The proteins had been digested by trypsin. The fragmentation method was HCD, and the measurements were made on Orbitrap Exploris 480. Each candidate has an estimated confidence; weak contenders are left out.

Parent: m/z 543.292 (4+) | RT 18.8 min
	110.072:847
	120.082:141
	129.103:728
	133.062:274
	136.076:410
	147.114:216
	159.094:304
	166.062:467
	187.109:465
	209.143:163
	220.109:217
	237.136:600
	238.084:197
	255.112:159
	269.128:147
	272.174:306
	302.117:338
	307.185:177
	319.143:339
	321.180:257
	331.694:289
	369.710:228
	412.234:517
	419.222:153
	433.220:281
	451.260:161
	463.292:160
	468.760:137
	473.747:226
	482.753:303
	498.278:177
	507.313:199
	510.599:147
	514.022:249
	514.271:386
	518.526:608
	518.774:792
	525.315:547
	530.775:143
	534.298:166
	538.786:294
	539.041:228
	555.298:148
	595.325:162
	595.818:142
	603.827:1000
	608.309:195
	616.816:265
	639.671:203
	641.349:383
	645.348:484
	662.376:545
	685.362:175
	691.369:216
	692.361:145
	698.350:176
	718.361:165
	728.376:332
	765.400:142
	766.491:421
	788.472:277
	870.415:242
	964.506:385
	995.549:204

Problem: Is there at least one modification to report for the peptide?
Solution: None.

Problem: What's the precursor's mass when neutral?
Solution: From (m/z − 1.00728) × 4 we get 2169.139 Da.

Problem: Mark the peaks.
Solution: y_1 at 147.114, y_4 at 412.234, y_5 at 525.315, y_6 at 662.376, y_6++ at 331.694, y_9 at 995.549, y_9++ at 498.278, y_10++ at 555.298, y_11++ at 603.827, y_14++ at 765.400, y_14+++ at 510.599, y_17+++ at 645.348, y_18++++ at 518.526, b_2 at 237.136, b_5 at 641.349, b_5++ at 321.180, b_6++ at 369.710, b_8 at 964.506, b_8++ at 482.753, b_11++ at 616.816, b_12++ at 698.350, y_1-H2O at 129.103, b_8-H2O++ at 473.747, b_11-NH3++ at 608.309, a_2 at 209.143, parent-H2O++++ at 538.786, parent-NH3++++ at 539.041, PNG internal at 269.128, imm H at 110.072, imm F at 120.082, imm Y at 136.076, y_18++++ M+1 at 518.774

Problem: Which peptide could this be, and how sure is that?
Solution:
  VHTRFPPEPNGYLHIGHAK (secure, 99%)